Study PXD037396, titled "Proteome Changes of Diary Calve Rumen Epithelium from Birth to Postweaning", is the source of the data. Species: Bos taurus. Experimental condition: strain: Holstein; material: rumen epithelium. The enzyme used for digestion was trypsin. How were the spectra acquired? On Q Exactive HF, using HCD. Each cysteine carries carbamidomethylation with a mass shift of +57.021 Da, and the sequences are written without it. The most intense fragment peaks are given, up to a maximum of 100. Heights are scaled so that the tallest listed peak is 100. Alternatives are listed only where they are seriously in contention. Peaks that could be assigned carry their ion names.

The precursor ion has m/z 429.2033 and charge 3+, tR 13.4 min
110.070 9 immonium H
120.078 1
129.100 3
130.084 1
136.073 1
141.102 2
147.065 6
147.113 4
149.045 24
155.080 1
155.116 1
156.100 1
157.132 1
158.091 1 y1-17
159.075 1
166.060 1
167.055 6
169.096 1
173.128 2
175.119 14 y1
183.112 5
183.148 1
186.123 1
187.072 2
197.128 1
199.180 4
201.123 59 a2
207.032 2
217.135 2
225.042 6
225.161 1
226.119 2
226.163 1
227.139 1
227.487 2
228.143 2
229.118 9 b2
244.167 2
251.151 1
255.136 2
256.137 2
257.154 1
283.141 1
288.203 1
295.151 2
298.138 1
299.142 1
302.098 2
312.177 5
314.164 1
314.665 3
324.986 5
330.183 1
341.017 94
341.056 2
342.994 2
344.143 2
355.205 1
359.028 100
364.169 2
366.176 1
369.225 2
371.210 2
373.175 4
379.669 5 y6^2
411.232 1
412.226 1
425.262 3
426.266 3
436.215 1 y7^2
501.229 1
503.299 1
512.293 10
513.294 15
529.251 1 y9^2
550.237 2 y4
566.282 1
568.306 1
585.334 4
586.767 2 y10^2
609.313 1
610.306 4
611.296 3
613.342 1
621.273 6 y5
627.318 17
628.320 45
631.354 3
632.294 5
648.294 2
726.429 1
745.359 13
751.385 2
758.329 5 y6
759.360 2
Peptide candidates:
- LDADIHANTCR (confidence 99%)
Calculated mass: 1284.5881 Da; Matched intensity: 19%; Cleavages seen: 7 of 10; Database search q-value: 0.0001; Measured neutral mass: 1284.588 Da; Order not shown by the fragments: A3-D4, N8-C10
Likely interfering peptide: DLDSLHR (2+), giving y2 at 312.177, b3 at 344.143, y3 at 425.262, y4 at 512.293, y5 at 627.318